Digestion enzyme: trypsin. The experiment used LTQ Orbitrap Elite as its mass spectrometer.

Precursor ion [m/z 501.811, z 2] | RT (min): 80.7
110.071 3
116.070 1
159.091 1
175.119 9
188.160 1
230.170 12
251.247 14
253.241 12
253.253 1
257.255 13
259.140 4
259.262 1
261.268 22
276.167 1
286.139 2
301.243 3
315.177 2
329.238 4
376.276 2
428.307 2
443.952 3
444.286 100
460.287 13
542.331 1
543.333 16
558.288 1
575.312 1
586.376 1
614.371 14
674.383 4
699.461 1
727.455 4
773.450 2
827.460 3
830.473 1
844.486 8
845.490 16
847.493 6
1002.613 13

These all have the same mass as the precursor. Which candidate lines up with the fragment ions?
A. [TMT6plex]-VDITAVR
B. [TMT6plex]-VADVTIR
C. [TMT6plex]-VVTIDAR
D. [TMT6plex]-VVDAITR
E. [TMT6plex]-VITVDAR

It's D: [TMT6plex]-VVDAITR.

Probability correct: 99%
Peak identities: y1 (175.12) | cleaved tag (230.17) | y2-NH3 (259.14) | y2 (276.17) | internal VDA (286.14) | a1 (301.24) | b1 (329.24) | b2 (428.31) | y4 (460.29) | b3 (543.33) | y5-NH3 (558.29) | y5 (575.31) | a4 (586.38) | b4 (614.37) | y6 (674.38) | a5 (699.46) | b5 (727.46) | prec (1002.61)